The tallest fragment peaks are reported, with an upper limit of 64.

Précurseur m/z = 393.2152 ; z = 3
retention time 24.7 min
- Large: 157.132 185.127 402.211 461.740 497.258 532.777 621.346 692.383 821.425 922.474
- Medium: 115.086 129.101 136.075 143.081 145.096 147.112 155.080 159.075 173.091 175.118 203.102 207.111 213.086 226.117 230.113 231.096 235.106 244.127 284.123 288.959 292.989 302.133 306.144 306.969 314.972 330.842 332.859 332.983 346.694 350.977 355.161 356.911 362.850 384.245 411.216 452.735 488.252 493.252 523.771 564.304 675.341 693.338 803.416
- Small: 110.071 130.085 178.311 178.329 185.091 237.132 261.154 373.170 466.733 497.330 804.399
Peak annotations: 147.112 -> y1+ +K, 261.154 -> y3+ +GG, 621.346 -> y6+ +GFR, 692.383 -> y7+ +A, 346.694 -> y7++, 821.425 -> y8+ +E, 411.216 -> y8++, 922.474 -> y9+ +T, 461.740 -> y9++, 497.258 -> y10++ +A, 532.777 -> y11++ +A, 185.127 -> b2+ +IA, 129.101 -> y1-H2O+, 130.085 -> y1-NH3+, 244.127 -> y3-NH3+, 803.416 -> y8-H2O+, 804.399 -> y8-NH3+, 402.211 -> y8-H2O++, 452.735 -> y9-H2O++, 488.252 -> y10-H2O++, 523.771 -> y11-H2O++, 157.132 -> a2+, 115.086 -> internal AA-CO, 143.081 -> internal AA, 145.096 -> internal AT-CO, 155.080 -> internal AT-H2O, 173.091 -> internal AT, 203.102 -> internal TE-CO, 213.086 -> internal TE-H2O, 231.096 -> internal TE, 284.123 -> internal ATE-H2O, 302.133 -> internal ATE, 373.170 -> internal AATE
Putative peptide: IAATEAGFRGGK
Confidence in the match: 0.99
Modifications: none | Chemical formula: C51H84N16O16 | Error: -1.1 ppm | Explained intensity: 73% | Backbone bonds with an ion: 8 of 11 | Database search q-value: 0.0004 | Measured neutral mass: 1176.624 Da | Stretches of unproven order: G7-R9

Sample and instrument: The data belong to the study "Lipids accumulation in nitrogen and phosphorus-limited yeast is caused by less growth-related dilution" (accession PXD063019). Species listed for the study: Yarrowia lipolytica and Rhodotorula toruloides. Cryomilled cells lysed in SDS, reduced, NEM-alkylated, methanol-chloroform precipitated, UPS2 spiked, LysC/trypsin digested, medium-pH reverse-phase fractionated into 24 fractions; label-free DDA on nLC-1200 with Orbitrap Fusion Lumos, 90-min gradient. Sample conditions: strain: IFO0880; material: cells; method: label-free data-dependent acquisition, Orbitrap Fusion Lumos. Proteolytic enzyme: trypsin. Fragmentation method: HCD.